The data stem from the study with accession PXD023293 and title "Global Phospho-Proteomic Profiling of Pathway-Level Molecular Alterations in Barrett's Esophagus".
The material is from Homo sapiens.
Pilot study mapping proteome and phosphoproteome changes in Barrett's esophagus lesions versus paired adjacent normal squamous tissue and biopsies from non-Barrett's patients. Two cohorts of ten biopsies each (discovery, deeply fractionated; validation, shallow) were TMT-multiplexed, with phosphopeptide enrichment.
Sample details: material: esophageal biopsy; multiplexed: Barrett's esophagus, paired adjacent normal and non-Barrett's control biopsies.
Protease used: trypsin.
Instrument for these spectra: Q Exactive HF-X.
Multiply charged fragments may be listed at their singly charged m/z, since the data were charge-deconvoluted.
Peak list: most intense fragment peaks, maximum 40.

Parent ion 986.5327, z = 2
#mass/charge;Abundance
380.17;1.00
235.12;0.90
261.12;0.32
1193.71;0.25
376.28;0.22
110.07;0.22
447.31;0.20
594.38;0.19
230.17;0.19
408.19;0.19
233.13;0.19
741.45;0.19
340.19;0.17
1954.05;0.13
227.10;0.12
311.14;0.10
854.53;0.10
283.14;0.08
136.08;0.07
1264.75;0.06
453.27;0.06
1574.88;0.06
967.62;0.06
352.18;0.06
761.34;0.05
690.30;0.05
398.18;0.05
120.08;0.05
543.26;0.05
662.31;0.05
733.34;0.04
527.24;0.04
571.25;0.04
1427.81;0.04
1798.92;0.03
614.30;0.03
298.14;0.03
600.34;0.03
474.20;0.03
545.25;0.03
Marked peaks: 110.07 [imm H], 120.08 [imm F], 136.08 [imm Y], 227.10 [internal PE], 230.17 [whole tag], 233.13 [internal PY-CO], 235.12 [b_2], 261.12 [internal PY], 283.14 [internal YF-CO], 298.14 [internal APE], 311.14 [internal YF], 340.19 [internal PEL], 376.28 [y_1], 380.17 [b_3-H2O], 398.18 [b_3], 408.19 [internal PYF], 447.31 [y_2], 453.27 [internal PELL], 474.20 [internal YFY], 527.24 [b_4-H2O], 545.25 [b_4], 571.25 [internal PYFY], 594.38 [y_3], 600.34 [internal PELLF], 690.30 [b_5-H2O], 741.45 [y_4], 761.34 [b_6-H2O], 854.53 [y_5], 967.62 [y_6], 1193.71 [y_8], 1264.75 [y_9], 1427.81 [y_10], 1574.88 [y_11]
ID: HPYFYAPELLFFAK[TMT6plex]
Confidence: 99%
Molecular formula: C98[13C]4H139N18[15N]O21; Calculated mass: 1971.0497 Da; Matched intensity: 93%; Backbone bonds with an ion: 11 of 13; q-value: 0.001; Source protein: Albumin (ALB, P02768); Location: 170-183; Measured neutral mass: 1971.051 Da